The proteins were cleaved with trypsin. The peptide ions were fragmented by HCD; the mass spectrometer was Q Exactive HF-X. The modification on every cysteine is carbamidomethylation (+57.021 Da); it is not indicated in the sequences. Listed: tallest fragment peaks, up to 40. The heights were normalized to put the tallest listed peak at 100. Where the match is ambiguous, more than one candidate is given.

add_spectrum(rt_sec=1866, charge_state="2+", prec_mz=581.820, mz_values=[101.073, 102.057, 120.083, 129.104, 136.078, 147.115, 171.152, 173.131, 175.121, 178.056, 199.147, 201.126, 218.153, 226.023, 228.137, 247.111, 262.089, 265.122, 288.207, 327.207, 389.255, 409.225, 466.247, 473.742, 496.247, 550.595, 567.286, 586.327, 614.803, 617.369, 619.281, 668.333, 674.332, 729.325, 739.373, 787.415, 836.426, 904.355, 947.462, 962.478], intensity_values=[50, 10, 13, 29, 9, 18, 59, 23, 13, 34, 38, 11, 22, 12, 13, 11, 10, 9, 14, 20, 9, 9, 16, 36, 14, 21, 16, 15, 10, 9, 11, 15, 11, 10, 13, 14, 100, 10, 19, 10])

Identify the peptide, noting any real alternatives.
* VVQPATAYDAK 90%

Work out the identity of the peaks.
101.07 -> imm Q; 129.10 -> y(1)-H2O; 136.08 -> imm Y; 147.12 -> y(1); 171.15 -> a(2); 199.15 -> b(2); 201.13 -> y(2)-NH3; 218.15 -> y(2); 228.14 -> internal VQ; 327.21 -> b(3); 473.74 -> y(9)-H2O 2+; 496.25 -> y(4); 567.29 -> y(5); 619.28 -> internal PATAYD; 668.33 -> y(6); 739.37 -> y(7); 836.43 -> y(8); 947.46 -> y(9)-NH3

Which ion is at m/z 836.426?
m/z 836.426 is labelled y(8), which refers to the last 8 residues (PATAYDAK), charge 1+.

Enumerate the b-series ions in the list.
b2 and b3.

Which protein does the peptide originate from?
Alpha-ketoacid dehydrogenase subunit beta (RAK27_09515, A0AAW9JZJ1, Carnobacterium maltaromaticum), residues 145 to 155.

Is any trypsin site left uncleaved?
There are none.